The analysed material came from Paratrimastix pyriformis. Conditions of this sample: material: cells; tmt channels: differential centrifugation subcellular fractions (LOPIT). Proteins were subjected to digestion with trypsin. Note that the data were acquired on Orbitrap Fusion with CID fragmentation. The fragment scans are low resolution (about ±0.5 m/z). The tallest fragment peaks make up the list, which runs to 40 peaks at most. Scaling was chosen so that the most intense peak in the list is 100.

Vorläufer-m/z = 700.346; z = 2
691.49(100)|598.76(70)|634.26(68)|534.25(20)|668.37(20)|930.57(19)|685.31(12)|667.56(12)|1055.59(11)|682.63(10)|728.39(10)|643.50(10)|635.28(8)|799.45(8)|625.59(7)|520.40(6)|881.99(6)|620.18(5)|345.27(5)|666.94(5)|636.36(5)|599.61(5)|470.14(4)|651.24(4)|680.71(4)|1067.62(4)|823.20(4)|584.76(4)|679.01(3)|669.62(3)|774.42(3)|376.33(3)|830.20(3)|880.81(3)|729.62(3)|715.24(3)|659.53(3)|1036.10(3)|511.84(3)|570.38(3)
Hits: {"(+229.16)-QLVDNMHEAN": 0.99}
Modified residues: a TMT 6/10/11-plex tag on the N-terminus; Bond coverage: 7 of 9; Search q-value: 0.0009; Taxon: Paratrimastix pyriformis; Neutral mass: 1398.677 Da; Residues whose order the peaks leave open: Q1-V3
Labelled peaks: y4 at 470.14, y6 at 715.24, y7 at 830.20, b3 at 570.38, b4 at 685.31, b5 at 799.45, b6 at 930.57, b7 at 1067.62, b7(2+) at 534.25, b8(2+) at 598.76, b9(2+) at 634.26, b4-H2O at 667.56, b4-NH3 at 668.37, prec-H2O(2+) at 691.49